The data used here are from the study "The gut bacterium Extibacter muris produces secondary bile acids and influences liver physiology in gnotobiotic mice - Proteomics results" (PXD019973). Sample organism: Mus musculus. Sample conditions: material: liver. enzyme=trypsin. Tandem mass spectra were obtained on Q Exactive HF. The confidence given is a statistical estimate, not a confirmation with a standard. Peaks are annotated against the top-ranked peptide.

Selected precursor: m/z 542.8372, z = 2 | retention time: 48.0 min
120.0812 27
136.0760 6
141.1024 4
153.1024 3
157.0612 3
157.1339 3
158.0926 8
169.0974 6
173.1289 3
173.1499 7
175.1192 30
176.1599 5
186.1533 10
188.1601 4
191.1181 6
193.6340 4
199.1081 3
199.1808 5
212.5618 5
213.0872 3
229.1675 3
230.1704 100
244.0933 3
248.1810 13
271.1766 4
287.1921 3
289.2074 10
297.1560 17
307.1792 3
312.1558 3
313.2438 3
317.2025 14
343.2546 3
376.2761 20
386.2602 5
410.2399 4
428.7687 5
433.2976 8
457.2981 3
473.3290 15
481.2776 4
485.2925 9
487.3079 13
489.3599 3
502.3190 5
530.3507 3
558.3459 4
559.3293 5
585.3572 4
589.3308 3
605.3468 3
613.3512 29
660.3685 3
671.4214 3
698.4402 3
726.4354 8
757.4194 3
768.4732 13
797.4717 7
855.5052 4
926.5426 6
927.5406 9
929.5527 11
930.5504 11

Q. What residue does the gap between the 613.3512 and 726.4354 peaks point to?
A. Gap: 113.0842 | Match: leucine or isoleucine (L/I) | Residue mass: 113.0841

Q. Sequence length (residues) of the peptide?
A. Its length is 8 residues.

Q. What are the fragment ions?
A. y1 (175.1192), y6 (671.4214), y7 (768.4732), b1 (317.2025), b3 (485.2925), b4 (613.3512), b5 (726.4354), b6 (797.4717), y1-NH3 (158.0926), y2-NH3 (271.1766), a1 (289.2074), a2 (386.2602), a3 (457.2981), a4 (585.3572), a5 (698.4402), internal PAQ (297.1560), internal PAQI (410.2399), internal PAQIA (481.2776), cleaved tag (230.1704)

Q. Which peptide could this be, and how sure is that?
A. [TMT6plex]-SPAQIALR (near certain, 99%)

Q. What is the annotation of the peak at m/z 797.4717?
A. The ion at m/z 797.4717 is b6, corresponding to the first 6 residues (SPAQIA), charge 1+.

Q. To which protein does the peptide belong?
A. Aldo-keto reductase family 1, member C19 (Akr1c19, G3X9Y6), residues 251 to 258.

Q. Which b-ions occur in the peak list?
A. b1, b3, b4, b5 and b6.

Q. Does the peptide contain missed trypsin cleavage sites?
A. None present.